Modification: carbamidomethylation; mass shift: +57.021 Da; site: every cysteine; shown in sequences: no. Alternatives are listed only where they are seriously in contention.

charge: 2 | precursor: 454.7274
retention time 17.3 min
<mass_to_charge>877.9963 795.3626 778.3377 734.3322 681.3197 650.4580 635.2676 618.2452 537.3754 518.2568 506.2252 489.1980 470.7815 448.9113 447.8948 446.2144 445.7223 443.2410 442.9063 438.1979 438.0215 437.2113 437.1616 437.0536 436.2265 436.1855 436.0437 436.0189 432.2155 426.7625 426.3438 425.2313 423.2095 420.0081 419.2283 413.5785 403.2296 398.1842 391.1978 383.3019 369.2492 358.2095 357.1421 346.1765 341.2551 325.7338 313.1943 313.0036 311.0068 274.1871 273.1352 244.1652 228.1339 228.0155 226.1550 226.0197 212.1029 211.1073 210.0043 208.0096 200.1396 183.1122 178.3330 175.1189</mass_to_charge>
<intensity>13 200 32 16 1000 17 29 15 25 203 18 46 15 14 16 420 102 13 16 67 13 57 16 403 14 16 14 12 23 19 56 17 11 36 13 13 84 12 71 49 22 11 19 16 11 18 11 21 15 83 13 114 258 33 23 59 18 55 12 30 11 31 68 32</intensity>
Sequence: INYDEVR
Est. probability: 0.99
Modified residues: none | Chemical formula: C39H61N11O14 | Calculated mass: 907.4399 Da | Precursor error: +0.3 ppm | Intensity explained: 64% | Backbone bonds with an ion: 6 of 6 | Source protein: Serine hydroxymethyltransferase (glyA, P66803) | Residues: 150-156 | Organism: Staphylococcus aureus | Neutral mass: 907.440 Da | Residues the ladder does not order: none
Matched peaks: 175.1189 is y1, 200.1396 is a2, 211.1073 is b2-NH3, 228.1339 is b2, 274.1871 is y2, 391.1978 is b3, 398.1842 is y6(2+), 403.2296 is y3, 445.7223 is precursor-H2O(2+), 446.2144 is precursor-NH3(2+), 489.1980 is b4-NH3, 506.2252 is b4, 518.2568 is y4, 618.2452 is b5-NH3, 635.2676 is b5, 681.3197 is y5, 734.3322 is b6, 778.3377 is y6-NH3, 795.3626 is y6

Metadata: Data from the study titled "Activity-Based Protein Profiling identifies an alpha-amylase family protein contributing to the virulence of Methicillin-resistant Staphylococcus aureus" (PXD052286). The biological source of the sample is Staphylococcus aureus. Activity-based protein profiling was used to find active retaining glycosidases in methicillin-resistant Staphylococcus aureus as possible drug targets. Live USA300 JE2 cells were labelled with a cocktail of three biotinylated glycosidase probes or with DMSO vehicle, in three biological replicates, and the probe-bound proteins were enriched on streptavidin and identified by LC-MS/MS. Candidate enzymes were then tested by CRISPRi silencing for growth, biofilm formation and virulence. Live cells labelled with biotinylated probes (2 µM) or DMSO, lysed in RIPA, streptavidin enrichment, on-bead trypsin digestion, C18 cleanup; nanoLC C18 60 min gradient, Orbitrap Exploris 480 DDA Top20; Proteome Discoverer 2.5. The sample: strain: USA300 JE2; material: cells; medium: tryptic soy agar with 100 mM MgCl2; time: 24 h growth; extract: streptavidin enrichment of probe-labelled proteins. The digestion used trypsin. Frag. method: CID.